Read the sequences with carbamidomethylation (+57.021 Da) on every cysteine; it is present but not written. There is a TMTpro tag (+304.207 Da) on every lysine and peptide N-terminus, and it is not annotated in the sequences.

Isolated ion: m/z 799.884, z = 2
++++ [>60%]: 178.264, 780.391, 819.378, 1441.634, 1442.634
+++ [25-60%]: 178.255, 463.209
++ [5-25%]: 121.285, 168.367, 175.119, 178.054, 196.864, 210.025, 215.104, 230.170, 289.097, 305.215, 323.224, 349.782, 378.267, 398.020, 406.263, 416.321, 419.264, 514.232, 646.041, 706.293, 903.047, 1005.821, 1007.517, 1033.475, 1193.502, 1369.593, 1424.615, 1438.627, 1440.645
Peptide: TCVDINECQR
How sure: 0.99
Modified residues: only the fixed ones | Monoisotopic mass: 1597.7513 Da | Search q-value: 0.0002 | Species: Mus musculus
Ions assigned:
* 175.119 = y1
* 305.215 = whole tag
* 378.267 = a1
* 406.263 = b1
* 463.209 = y3
* 706.293 = y5
* 780.391 = b4
* 819.378 = y6
* 1007.517 = b6
* 1033.475 = y8
* 1193.502 = y9

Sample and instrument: The sample derives from Mus musculus. The sample: material: heart. enzyme=trypsin. The instrument in this experiment was Orbitrap Fusion Lumos; ions were fragmented by HCD.